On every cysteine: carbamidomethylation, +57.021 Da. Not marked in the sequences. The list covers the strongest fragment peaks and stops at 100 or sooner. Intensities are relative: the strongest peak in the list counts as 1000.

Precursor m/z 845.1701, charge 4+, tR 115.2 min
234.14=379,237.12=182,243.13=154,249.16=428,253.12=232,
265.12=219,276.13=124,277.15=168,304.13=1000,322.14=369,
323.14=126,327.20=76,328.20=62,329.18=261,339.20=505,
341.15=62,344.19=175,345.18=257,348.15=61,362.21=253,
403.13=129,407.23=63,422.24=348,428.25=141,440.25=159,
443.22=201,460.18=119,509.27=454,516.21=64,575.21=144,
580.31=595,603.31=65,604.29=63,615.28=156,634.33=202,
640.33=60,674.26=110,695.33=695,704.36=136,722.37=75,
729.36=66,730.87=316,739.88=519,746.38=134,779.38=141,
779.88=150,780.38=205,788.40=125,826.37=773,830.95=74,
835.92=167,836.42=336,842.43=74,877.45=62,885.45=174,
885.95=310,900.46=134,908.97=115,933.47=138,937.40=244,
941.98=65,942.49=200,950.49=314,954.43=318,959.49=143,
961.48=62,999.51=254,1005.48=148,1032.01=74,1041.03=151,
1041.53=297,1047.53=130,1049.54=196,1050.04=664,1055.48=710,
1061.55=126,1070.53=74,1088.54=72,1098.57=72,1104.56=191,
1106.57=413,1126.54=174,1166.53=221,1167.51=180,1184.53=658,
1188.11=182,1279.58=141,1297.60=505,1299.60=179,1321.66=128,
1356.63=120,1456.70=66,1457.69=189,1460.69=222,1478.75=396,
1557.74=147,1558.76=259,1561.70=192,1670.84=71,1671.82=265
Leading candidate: KAQDGKDVYTTLSAPIQTYLETQMDAFQSK
Chance of being right: 0.99
Modifications: none; Formula: C148H233N37O51S; Error: +0.5 ppm; Intensity explained: 63%; Cleavages seen: 21 of 29; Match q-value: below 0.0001; Protein: Penicillin-binding protein PBP2X (pbp2x, A0AAX1K0V7); Residues: 255-284; Species: Streptococcus mutans
Matched peaks: 234.14 y2, 237.12 int(YT-CO), 243.13 int(LE), 249.16 int(YL-CO), 265.12 int(YT), 276.13 int(FQ), 277.15 int(YL), 328.20 b3, 339.20 int(PIQ), 344.19 y3-H2O, 345.18 y3-NH3, 362.21 y3, 440.25 int(PIQT), 443.22 b4, 509.27 y4, 580.31 y5, 604.29 b11^2+, 695.33 y6, 704.36 b13^2+, 730.87 b14-H2O^2+, 739.88 b14^2+, 779.88 b15-NH3^2+, 780.38 b15-NH3^2+ M+1, 788.40 b15^2+, 826.37 y7, 835.92 b16-H2O^2+, 836.42 b16-NH3^2+, 842.43 b8, 900.46 b17-NH3^2+, 908.97 b17^2+, 933.47 b25^3+, 937.40 y8-NH3, 950.49 b18-H2O^2+, 954.43 y8, 959.49 b18^2+, 1005.48 b9, 1032.01 b19-H2O^2+, 1041.03 b19^2+, 1041.53 b19^2+ M+1, 1055.48 y9, 1088.54 b10-H2O, 1106.57 b10, 1166.53 y10-H2O, 1167.51 y10-NH3, 1184.53 y10, 1279.58 y11-H2O, 1297.60 y11, 1460.69 y12, 1478.75 b14, 1558.76 b15-NH3, 1561.70 y13, 1670.84 b16-H2O

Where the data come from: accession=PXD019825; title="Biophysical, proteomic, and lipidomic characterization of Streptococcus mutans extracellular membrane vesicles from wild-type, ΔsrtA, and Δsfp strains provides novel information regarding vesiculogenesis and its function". The sample comes from Streptococcus mutans serotype C. Conditions of this sample: material: cytoplasmic membrane; medium: Terleckyj defined medium; genotype: sfp deletion. Proteins were digested with trypsin. MS instrument: Q Exactive HF.